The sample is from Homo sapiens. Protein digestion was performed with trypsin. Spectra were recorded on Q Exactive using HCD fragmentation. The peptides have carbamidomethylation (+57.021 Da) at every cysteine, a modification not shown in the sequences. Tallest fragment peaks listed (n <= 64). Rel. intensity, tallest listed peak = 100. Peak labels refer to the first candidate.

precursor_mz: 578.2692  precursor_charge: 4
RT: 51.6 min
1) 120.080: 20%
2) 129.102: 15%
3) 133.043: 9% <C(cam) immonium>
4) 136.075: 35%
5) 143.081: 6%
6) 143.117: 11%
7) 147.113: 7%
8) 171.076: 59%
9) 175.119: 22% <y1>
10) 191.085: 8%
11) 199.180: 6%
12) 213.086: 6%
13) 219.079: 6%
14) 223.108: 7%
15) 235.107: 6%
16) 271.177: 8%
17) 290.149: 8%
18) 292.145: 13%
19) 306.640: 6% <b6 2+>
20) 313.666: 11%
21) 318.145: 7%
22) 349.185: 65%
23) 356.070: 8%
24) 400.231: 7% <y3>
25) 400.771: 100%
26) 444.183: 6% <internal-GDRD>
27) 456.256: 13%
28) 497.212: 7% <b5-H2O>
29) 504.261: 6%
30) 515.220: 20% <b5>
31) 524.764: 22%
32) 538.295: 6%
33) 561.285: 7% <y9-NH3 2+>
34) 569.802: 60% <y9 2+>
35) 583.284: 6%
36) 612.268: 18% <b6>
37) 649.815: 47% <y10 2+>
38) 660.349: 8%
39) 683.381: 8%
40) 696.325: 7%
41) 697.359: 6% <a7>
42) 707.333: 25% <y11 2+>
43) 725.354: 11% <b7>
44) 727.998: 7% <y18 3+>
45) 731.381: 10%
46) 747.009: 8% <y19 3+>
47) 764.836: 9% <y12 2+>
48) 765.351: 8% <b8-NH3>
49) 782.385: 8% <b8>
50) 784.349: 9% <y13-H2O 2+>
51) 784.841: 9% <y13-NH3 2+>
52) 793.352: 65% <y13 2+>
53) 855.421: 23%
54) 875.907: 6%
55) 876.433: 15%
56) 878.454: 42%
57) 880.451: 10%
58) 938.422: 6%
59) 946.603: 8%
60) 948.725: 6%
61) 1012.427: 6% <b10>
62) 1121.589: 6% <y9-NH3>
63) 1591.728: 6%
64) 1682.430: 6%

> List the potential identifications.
{"AGDRDPLGN(deam)DCPEQDRLPQR": "very high"}

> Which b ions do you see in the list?
b5, b6, b7, b8 and b10.

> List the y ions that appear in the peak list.
y1, y3, y9, y10, y11, y12, y13, y18 and y19.